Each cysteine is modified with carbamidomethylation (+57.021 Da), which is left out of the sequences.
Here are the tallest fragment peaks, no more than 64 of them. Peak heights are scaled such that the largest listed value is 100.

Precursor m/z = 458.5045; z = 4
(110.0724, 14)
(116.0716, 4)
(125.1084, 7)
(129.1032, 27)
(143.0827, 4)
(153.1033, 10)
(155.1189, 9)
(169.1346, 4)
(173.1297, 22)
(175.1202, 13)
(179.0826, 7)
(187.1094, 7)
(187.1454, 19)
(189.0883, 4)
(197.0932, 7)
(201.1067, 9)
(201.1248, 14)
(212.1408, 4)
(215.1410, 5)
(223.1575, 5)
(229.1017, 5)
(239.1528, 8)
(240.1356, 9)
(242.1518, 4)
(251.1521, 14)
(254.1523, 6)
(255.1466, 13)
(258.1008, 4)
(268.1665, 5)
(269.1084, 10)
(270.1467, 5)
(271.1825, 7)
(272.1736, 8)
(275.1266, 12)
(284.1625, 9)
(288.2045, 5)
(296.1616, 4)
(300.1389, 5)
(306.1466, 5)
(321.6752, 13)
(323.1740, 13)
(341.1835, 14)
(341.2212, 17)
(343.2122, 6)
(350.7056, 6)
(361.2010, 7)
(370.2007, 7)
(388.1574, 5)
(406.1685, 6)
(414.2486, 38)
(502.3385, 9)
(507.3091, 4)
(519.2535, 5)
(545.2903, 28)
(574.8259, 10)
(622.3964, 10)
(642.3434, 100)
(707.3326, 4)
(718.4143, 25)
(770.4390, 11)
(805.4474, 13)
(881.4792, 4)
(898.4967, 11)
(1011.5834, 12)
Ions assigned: 175.1202 (y1 +R) | 272.1736 (y2 +P) | 343.2122 (y3 +A) | 414.2486 (y4 +A) | 545.2903 (y5 +M) | 642.3434 (y6 +P) | 321.6752 (y6^2) | 770.4390 (y7 +K) | 898.4967 (y8 +Q) | 1011.5834 (y9 +L) | 574.8259 (y10^2 +H) | 201.1248 (b2 +LS) | 255.1466 (y2-NH3) | 881.4792 (y8-NH3) | 284.1625 (b3-H2O) | 173.1297 (a2) | 143.0827 (internal-AA) | 187.1454 (internal-TL-CO) | 189.0883 (internal-ST) | 201.1067 (internal-PM-CO) | 215.1410 (internal-TL) | 223.1575 (internal-HL-CO) | 229.1017 (internal-PM) | 240.1356 (internal-AAP) | 242.1518 (internal-LQ) | 251.1521 (internal-HL) | 269.1084 (internal-MH) | 275.1266 (internal-HH) | 300.1389 (internal-PMA) | 406.1685 (internal-MHH) | 507.3091 (internal-HLQK) | 519.2535 (internal-LMHH) | 110.0724 (imm. H)
Interpretation: LSTLMHHLQKPMAAPR - confident, 99%
Mods: none
Bond coverage: 11 of 15
Source protein: Rhotekin-2 (RTKN2, Q8IZC4)
Protein positions: 545-560
Organism: Homo sapiens
Residues the ladder does not order: L1-S2, T3-H6

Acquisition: The sample was prepared from Homo sapiens. Proteolysis: trypsin. For these spectra the fragmentation method was HCD.